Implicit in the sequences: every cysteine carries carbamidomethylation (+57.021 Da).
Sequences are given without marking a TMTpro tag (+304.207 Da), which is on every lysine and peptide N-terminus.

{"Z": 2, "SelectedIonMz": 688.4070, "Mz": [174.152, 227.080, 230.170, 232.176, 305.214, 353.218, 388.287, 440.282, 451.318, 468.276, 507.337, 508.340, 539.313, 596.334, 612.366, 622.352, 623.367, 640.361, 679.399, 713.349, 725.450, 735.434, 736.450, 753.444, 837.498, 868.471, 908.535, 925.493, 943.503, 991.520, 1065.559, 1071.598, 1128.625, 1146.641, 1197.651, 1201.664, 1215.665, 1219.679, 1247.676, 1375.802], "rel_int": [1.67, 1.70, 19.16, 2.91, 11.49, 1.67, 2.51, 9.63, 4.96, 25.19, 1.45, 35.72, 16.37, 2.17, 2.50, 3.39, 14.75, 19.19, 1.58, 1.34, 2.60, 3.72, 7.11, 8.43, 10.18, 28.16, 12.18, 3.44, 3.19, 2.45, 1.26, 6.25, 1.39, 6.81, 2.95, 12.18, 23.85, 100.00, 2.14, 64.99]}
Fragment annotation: y1 +K (451.32), y2 +G (508.34), y3 +D (623.37), y4 +I (736.45), y5 +T (837.50), y6 +A (908.54), b1 +Y (468.28), b2 +A (539.31), b3 +T (640.36), b4 +I (753.44), b5 +D (868.47), b6 +G (925.49), b3-H2O (622.35), b4-H2O (735.43), a1 (440.28), a3 (612.37), a4 (725.45), precursor-H2O 2+ (679.40), precursor (1375.80), cleaved tag (305.21)
Rank 1: YATIDGK
Probability correct: 0.99
Explained intensity: 59%; Cleavages seen: 6 of 6; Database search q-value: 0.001; Neutral mass: 1374.799 Da; Order not fixed by the main ion series: none

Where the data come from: enzyme=trypsin. The instrument was Orbitrap Exploris 480. Peaks come from MaxQuant's processed lists, in which most multiply charged fragments are given as 1+.